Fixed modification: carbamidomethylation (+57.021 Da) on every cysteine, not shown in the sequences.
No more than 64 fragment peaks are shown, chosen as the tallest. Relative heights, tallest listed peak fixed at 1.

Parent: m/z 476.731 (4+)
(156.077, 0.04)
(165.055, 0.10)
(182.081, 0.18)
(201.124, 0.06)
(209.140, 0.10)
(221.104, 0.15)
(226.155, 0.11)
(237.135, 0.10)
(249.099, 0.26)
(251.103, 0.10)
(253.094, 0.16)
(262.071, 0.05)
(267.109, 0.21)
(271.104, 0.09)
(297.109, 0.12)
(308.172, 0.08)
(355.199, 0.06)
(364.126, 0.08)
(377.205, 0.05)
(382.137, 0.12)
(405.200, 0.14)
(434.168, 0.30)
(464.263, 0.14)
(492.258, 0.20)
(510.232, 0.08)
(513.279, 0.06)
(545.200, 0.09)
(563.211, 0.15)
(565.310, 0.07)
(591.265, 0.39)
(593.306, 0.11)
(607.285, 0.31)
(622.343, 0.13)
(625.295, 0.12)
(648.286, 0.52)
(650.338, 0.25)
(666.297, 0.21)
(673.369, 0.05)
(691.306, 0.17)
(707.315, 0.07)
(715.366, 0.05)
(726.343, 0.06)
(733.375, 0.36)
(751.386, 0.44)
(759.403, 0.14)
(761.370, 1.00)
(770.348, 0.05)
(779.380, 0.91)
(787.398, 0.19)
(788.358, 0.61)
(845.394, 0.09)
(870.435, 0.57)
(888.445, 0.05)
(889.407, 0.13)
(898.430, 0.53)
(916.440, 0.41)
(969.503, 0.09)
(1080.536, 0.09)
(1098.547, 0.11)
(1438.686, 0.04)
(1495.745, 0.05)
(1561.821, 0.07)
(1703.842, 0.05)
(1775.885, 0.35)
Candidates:
#1 EHRADGLHVTPKEHDY (99%)
Mods: none | Elemental formula: C82H122N26O27 | Monoisotopic mass: 1902.8973 Da | Intensity explained: 68% | Bonds covered: 11 of 15 | From protein: Inositol-3-phosphate synthase (inos-1, G5ED01) | Position in protein: 39-54 | Precursor neutral mass: 1902.895 Da | Residues the ladder does not order: E1-H2, R3-G6
Ions assigned: 182.081: y1; 201.124: int VT; 209.140: int HV-28; 226.155: int PK; 237.135: int HV; 249.099: b2-18; 253.094: int HD; 267.109: b2; 297.109: y2; 308.172: int GLH; 355.199: int PKE; 364.126: int EHD-18; 382.137: int EHD; 434.168: y3; 492.258: int PKEH; 510.232: int KEHD; 545.200: y4-18; 563.211: y4; 591.265: b5-18; 607.285: int PKEHD; 648.286: b6-18; 666.297: b6; 691.306: y5; 751.386: a7; 761.370: b7-18; 770.348: y6-18; 779.380: b7; 788.358: y6; 888.445: a8; 889.407: y7; 898.430: b8-18; 916.440: b8; 1098.547: b10-18

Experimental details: Biological source: Caenorhabditis elegans. Experimental condition: strain: syp-4::ha(ie29); gfp::cosa-1(meIs8); genotype: HA-tagged SYP-4, GFP-tagged COSA-1; material: meiotic nuclei from germline; time: young adult (48 hours after L1); medium: peptone-enriched nematode growth medium with E. coli OP50; treatment: bait: anti-HA antibody (SYP-4::HA); extract: anti-HA immunoprecipitation, in-gel digestion. The enzyme used for digestion was chymotrypsin.